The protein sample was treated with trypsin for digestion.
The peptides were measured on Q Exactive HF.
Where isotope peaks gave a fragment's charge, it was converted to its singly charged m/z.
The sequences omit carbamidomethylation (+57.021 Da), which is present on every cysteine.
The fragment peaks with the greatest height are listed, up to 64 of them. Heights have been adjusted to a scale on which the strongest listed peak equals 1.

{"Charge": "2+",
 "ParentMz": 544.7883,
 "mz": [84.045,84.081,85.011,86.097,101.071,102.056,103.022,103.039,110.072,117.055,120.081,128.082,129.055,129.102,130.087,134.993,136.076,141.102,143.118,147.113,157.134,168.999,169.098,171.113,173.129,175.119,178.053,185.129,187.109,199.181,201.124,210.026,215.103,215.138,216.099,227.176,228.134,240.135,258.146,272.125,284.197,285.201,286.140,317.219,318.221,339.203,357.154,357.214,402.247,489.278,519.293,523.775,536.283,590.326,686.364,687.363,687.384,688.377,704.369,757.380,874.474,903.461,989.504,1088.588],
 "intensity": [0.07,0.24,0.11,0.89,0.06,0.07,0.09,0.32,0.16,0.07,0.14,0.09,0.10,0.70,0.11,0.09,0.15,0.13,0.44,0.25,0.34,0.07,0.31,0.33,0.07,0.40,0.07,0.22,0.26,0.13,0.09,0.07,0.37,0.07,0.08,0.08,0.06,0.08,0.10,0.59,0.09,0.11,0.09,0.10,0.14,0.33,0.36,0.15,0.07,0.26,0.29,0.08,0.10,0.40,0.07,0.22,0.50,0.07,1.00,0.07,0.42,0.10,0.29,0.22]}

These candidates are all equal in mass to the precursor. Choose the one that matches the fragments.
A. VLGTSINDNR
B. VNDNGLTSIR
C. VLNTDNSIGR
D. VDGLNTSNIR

Select D (VDGLNTSNIR).

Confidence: very strong
Identified fragments:
86.097  immonium L/I
175.119  y1
187.109  a2
215.103  b2
272.125  b3
286.140  int(DGL)
402.247  y3
489.278  y4
590.326  y5
686.364  y6-H2O
704.369  y6
874.474  y8
989.504  y9